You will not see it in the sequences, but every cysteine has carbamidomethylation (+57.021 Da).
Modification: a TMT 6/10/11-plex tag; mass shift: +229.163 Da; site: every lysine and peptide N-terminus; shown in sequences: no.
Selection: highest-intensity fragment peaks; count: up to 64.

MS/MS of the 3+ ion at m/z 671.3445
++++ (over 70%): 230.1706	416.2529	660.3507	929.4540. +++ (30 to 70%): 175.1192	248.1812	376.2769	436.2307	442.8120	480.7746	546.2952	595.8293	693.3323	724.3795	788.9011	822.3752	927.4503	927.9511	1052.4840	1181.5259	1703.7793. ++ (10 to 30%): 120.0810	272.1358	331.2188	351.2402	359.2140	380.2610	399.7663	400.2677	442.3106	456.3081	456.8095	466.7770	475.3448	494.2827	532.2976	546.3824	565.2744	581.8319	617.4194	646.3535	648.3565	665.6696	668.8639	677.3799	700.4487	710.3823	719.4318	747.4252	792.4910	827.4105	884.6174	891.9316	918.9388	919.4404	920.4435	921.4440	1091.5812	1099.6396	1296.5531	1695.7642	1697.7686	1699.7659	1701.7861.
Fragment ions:
| m/z | ion |
|---|---|
| 120.0810 | imm(F) |
| 175.1192 | y1+ |
| 230.1706 | whole tag |
| 272.1358 | y2-NH3+ |
| 331.2188 | a1+ |
| 359.2140 | b1+ |
| 416.2529 | b3++ |
| 436.2307 | y3+ |
| 480.7746 | b4++ |
| 546.2952 | b5++ |
| 565.2744 | y4+ |
| 595.8293 | b6++ |
| 660.3507 | b7++ |
| 665.6696 | prec-NH3+++ |
| 693.3323 | y5+ |
| 724.3795 | b8++ |
| 788.9011 | b9++ |
| 822.3752 | y6+ |
| 827.4105 | y11++ |
| 921.4440 | y7+ |
| 1052.4840 | y8+ |
| 1091.5812 | b5+ |
| 1181.5259 | y9+ |
| 1296.5531 | y10+ |
Ranked matches: {"EKDEMVEQEFNR": 0.99}
Modifications: only the fixed ones; Molecular formula: C80[13C]8H140N20[15N]2O29S; Monoisotopic mass: 2011.0086 Da; Cleavages seen: 10 of 11

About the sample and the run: The sample analysed here came from Cricetulus griseus. Conditions of this sample: tmt channels: CHO-K1-IgG cells, CHL-YN-IgG cells, lung tissue (triplicates); fraction: 24. Proteins were subjected to digestion with trypsin. Fragment spectra were generated by HCD and measured on Orbitrap Fusion Lumos.